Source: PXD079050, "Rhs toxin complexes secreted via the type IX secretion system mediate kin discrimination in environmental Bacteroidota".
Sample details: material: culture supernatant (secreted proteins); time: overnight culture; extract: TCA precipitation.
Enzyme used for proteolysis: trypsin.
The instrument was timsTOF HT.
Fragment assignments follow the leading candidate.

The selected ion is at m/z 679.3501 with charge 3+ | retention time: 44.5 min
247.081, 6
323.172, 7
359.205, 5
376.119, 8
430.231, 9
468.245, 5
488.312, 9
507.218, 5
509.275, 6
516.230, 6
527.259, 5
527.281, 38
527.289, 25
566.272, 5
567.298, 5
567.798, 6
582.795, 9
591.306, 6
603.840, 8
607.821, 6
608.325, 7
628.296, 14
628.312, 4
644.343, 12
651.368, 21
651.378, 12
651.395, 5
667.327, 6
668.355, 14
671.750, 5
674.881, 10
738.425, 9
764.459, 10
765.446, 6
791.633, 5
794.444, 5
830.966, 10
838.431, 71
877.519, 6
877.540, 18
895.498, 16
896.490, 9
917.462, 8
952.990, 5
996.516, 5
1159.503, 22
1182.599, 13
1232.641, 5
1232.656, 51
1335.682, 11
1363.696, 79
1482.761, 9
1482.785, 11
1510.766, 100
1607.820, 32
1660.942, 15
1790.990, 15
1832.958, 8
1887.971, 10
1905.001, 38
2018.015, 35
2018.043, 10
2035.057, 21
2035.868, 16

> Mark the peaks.
488.312  y_4
651.368  y_5
764.459  y_6
877.540  y_7
738.425  y_13(2+)
1660.942  y_15
830.966  y_15(2+)
895.498  y_16(2+)
1905.001  y_17
952.990  y_17(2+)
376.119  b_3
516.230  b_10(2+)
1159.503  b_11
1887.971  y_17-NH3
507.218  b_10-H2O(2+)
628.296  b_12-NH3(2+)

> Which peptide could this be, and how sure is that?
MDEGQKPSTGQLIYLIDK
Probability correct: 0.99

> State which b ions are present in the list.
b3, b10 and b11.

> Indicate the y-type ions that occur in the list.
y4, y5, y6, y7, y13, y15, y16 and y17.

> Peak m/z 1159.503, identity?
You are looking at b_11 at m/z 1159.503, which corresponds to the first 11 residues (MDEGQKPSTGQ), charge 1+.

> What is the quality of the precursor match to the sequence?
The deviation from the calculated m/z of 679.3505 is -0.6 ppm.